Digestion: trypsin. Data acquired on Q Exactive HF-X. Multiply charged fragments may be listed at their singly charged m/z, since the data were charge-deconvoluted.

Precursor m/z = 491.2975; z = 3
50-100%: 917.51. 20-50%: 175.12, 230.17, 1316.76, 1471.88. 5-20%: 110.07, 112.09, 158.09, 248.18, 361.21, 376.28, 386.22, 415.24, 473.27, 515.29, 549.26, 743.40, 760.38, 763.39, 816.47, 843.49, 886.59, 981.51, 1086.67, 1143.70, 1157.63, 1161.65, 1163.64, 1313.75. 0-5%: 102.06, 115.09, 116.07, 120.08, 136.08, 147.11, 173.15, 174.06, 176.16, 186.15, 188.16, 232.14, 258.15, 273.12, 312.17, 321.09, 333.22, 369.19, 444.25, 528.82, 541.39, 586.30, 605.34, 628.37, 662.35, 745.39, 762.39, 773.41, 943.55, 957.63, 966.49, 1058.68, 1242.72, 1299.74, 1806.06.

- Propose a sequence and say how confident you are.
  (+229.16)-WLK(+229.16)AEGPGR
Match confidence: confident

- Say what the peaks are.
  m/z 175.12: y1
m/z 232.14: y2
m/z 386.22: y4
m/z 586.30: y6
m/z 943.55: y7
m/z 528.82: y8²⁺
m/z 886.59: b3
m/z 957.63: b4
m/z 1086.67: b5
m/z 1143.70: b6
m/z 158.09: y1-NH3
m/z 312.17: y3-NH3
m/z 369.19: y4-NH3
m/z 1058.68: a5
m/z 1471.88: precursor
m/z 102.06: immonium E
m/z 112.09: immonium R-NH3
m/z 230.17: whole tag

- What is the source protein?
  ATPase family AAA domain-containing protein 3A (ATAD3A, Q9NVI7), residues 571 to 579; the same sequence is also encoded elsewhere (other genes: 1).

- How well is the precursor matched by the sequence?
  That is an error of -0.4 ppm, since the calculated m/z is 491.2977.

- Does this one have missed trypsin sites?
  1: after K3.

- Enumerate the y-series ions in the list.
  y1, y2, y4, y6, y7 and y8.